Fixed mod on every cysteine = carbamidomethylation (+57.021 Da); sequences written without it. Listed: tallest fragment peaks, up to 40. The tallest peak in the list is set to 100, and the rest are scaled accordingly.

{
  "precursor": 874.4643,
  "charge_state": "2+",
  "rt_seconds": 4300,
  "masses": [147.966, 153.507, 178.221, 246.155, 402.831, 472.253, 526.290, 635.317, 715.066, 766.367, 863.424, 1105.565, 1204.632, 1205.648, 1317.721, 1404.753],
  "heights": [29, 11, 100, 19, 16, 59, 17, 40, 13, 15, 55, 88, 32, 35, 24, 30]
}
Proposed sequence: ELTSLVK[GG]EVYPEAR
Match confidence: 0.99
Competing matches: none close
Chemical formula: C77H126N20O26
Calculated mass: 1746.9152 Da
Matched intensity: 62%
Source protein: Histone deacetylase complex subunit SAP18 (SAP18, O00422)
Order taken from the database: E1-T3, E8-V9, P11-E12, A13-R14
Assigned peaks: 246.155 y(2), 472.253 y(4), 526.290 b(5)-H2O, 635.317 y(5), 863.424 y(7), 1105.565 y(8), 1204.632 y(9), 1317.721 y(10), 1404.753 y(11)

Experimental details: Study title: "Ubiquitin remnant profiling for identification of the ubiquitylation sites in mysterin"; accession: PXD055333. This sample is of Homo sapiens origin. The sample: strain: HEK293T; material: cells; genotype: mysterin RING finger and ATPase mutant (H4014N/K2426A/K2775A) overexpression; extract: K-ε-GG ubiquitin remnant peptide enrichment. Cleavage enzyme: trypsin. Which instrument and fragmentation? Orbitrap Fusion Lumos and HCD.